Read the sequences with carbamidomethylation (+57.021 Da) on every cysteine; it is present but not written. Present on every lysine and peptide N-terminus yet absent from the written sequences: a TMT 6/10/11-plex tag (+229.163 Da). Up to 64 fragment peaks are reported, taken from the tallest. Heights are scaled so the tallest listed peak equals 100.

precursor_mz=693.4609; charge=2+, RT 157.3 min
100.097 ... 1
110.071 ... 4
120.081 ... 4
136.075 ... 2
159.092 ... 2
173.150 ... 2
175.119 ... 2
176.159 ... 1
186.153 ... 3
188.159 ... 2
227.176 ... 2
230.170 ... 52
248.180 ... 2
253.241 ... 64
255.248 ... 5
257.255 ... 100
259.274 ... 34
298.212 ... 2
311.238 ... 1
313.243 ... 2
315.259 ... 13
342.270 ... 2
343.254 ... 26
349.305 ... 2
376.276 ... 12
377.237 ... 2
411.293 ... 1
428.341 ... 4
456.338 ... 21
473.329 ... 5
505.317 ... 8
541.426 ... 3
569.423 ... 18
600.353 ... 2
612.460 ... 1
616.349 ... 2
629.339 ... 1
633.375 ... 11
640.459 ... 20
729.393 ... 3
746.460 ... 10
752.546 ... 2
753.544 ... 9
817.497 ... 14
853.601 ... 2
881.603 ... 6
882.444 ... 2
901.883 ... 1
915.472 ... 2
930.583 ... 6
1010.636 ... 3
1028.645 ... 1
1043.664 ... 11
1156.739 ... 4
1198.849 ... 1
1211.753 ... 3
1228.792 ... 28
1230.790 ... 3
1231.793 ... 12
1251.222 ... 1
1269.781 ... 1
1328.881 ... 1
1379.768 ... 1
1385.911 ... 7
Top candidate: LLLAIQEK
Probability: 60%
Could also be: LLLAIEQK (10%); another sequence or form (30%)
The peaks leave doubt about the order of one residue pair.
Peaks accounted for (best match): cleaved tag (230.170) | b1 (343.254) | b2 (456.338) | b4 (640.459) | b3 (569.423) | y5 (817.497) | a1 (315.259) | y1 (376.276) | y7 (1043.664) | y3 (633.375) | y4 (746.460) | b5 (753.544) | y2 (505.317) | prec (1385.911) | b6 (881.603) | y6 (930.583) | a2 (428.341) | b7 (1010.636) | a3 (541.426) | y3-NH3 (616.349) | a6 (853.601) | int. LLA (298.212) | a4 (612.460) | int. LLAI (411.293)

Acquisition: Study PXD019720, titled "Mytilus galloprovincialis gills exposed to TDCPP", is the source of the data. The sample was taken from Mytilus galloprovincialis. The sample: run type: fraction series; material: gills; mixed conditions: control, solvent control (acetone) and TDCPP 10 µg/L at 7 and 28 days; extract: high pH reversed-phase peptide fraction; fraction: fraction 7. Proteins were proteolysed with trypsin. The instrument in this experiment was LTQ Orbitrap Elite.